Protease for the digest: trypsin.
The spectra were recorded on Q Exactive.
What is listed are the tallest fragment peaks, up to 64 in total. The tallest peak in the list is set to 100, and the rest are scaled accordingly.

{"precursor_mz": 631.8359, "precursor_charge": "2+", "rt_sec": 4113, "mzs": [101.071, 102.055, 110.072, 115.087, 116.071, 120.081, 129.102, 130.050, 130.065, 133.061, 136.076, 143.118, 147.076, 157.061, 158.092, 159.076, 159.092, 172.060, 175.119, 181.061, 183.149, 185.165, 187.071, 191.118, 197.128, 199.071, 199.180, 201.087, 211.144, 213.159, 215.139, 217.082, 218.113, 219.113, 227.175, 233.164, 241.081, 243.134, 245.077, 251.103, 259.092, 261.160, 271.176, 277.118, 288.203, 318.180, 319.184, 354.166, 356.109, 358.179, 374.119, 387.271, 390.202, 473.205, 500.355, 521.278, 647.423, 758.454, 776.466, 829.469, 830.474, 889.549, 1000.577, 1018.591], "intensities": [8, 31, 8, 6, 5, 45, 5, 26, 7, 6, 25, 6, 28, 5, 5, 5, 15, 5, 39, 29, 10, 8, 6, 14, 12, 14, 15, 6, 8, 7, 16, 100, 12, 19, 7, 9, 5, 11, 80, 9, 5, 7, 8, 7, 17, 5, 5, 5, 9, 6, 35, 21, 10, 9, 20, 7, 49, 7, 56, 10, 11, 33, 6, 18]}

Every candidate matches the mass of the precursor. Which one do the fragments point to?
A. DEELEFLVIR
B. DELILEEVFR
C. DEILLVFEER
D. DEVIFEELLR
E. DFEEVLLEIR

Select A (DEELEFLVIR). Matched b and y fragment ions: 10 for A, 3 for B, 4 for C, 4 for D and 3 for E.

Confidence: 99%
Explained peaks:
| m/z | ion |
|---|---|
| 217.082 | a2 |
| 245.077 | b2 |
| 776.466 | y6 |
| 647.423 | y5 |
| 120.081 | imm(F) |
| 175.119 | y1 |
| 374.119 | b3 |
| 889.549 | y7 |
| 102.055 | imm(E) |
| 387.271 | y3 |
| 500.355 | y4 |
| 1018.591 | y8 |
| 288.203 | y2 |
| 215.139 | EL-CO internal |
| 243.134 | EL internal |
| 390.202 | LEF internal |
| 356.109 | b3-H2O |
| 233.164 | FL-CO internal |
| 185.165 | LV-CO internal |
| 271.176 | y2-NH3 |
| 277.118 | EF internal |
| 758.454 | y6-H2O |
| 213.159 | LV internal |
| 261.160 | FL internal |
| 1000.577 | y8-H2O |
| 158.092 | y1-NH3 |
| 259.092 | EE internal |
| 241.081 | EE-H2O internal |